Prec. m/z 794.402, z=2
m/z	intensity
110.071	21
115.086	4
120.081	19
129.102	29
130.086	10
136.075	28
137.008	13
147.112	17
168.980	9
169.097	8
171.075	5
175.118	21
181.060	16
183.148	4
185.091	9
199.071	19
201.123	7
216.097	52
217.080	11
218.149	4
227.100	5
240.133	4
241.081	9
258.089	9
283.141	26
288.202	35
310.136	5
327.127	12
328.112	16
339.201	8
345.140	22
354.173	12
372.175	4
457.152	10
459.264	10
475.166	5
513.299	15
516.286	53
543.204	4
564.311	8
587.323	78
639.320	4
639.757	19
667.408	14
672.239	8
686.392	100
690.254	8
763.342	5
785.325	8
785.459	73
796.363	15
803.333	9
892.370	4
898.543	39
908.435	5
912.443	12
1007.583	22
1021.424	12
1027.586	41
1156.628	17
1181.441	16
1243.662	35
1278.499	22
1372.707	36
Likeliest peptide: SQESEELVVAGGGGLR
Match probability: 99%
Could also be: none close
Modified residues: none
Calculated monoisotopic mass: 1586.7900 Da
Backbone bonds with an ion: 12 of 15
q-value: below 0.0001
Measured neutral mass: 1586.789 Da
Order taken from the database: S1-Q2
Fragment matches: y1 175.118; b2-NH3 199.071; b2 216.097; int ES 217.080; y2 288.202; b3-H2O 327.127; b3-NH3 328.112; b3 345.140; int EEL 372.175; y5 459.264; int ESEE 475.166; y6 516.286; b5-H2O 543.204; y7 587.323; b6-H2O 672.239; y8 686.392; b6 690.254; b7-H2O 785.325; y9 785.459; b7 803.333; y10 898.543; y11 1027.586; y12 1156.628; y13 1243.662; y14 1372.707

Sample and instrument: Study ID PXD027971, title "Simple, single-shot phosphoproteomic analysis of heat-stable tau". The study covers Macaca mulatta and Rattus norvegicus. Sample conditions: material: dorsolateral prefrontal cortex; time: 15.5 years of age; age group: young; extract: heat-stable fraction, total lysate (unenriched). Proteins were digested with trypsin. The data come from Q Exactive.